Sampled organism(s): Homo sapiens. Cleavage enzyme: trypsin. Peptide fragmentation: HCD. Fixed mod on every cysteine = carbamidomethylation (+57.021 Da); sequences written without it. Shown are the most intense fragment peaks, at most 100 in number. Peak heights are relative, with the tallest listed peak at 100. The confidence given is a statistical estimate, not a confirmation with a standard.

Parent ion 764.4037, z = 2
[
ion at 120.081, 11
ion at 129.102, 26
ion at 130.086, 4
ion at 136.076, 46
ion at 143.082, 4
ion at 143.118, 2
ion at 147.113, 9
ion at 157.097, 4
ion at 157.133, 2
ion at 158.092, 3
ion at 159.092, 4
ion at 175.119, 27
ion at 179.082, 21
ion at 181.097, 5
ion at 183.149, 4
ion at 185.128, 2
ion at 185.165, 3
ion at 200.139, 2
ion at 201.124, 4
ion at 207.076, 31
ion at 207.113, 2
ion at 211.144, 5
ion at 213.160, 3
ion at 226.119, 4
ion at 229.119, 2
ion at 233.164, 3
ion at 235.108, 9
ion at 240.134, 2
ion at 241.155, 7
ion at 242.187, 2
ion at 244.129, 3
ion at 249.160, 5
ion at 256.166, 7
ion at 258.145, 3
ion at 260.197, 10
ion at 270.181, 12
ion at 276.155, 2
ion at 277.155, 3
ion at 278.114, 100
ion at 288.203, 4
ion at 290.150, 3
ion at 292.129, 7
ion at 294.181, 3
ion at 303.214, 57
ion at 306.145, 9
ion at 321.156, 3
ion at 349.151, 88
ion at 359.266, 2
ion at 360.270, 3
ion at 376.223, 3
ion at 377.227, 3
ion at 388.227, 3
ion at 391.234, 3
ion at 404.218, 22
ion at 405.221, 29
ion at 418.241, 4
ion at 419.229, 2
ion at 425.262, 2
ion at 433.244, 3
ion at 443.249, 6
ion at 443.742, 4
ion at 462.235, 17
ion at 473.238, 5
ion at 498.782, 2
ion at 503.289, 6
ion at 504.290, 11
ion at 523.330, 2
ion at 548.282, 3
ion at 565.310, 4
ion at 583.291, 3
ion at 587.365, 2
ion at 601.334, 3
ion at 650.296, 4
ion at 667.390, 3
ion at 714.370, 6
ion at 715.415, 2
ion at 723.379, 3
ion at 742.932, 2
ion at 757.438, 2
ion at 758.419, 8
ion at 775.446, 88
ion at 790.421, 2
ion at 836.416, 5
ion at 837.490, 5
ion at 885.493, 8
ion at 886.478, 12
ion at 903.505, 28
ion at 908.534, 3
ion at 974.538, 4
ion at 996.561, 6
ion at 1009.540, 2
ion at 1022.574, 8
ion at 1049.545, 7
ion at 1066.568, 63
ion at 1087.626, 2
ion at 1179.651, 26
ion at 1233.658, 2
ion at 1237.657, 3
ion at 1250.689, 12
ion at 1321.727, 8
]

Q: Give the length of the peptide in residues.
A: 12 residues in total.

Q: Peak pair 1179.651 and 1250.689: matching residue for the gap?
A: Observed 71.038, residue mass 71.037, matched to alanine (A).

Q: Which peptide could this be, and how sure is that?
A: [Carbamyl]-YAALYQPLFDKR
Estimated confidence: 99%

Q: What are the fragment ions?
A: 120.081 is immonium F | 136.076 is immonium Y | 143.082 is internal AA | 157.133 is internal AL-CO | 158.092 is y1-NH3+ | 175.119 is y1+ | 179.082 is a1+ | 183.149 is internal PL-CO | 185.128 is internal AL | 207.076 is b1+ | 211.144 is internal PL | 226.119 is internal QP | 244.129 is internal DK | 249.160 is internal LY-CO | 256.166 is internal AAL | 277.155 is internal LY | 278.114 is b2+ | 292.129 is internal YQ | 303.214 is y2+ | 321.156 is a3+ | 349.151 is b3+ | 388.227 is y6++ | 418.241 is y3+ | 419.229 is internal AALY | 443.249 is y7-H2O++ | 443.742 is y7-NH3++ | 462.235 is b4+ | 473.238 is internal PLFD | 548.282 is y4-NH3+ | 565.310 is y4+ | 601.334 is internal PLFDK | 757.438 is y6-H2O+ | 758.419 is y6-NH3+ | 775.446 is y6+ | 885.493 is y7-H2O+ | 886.478 is y7-NH3+ | 903.505 is y7+ | 1049.545 is y8-NH3+ | 1066.568 is y8+ | 1179.651 is y9+ | 1233.658 is y10-NH3+ | 1250.689 is y10+ | 1321.727 is y11+

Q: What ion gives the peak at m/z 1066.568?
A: The ion y8+ gives the peak at m/z 1066.568; it corresponds to the last 8 residues (YQPLFDKR), charge 1+.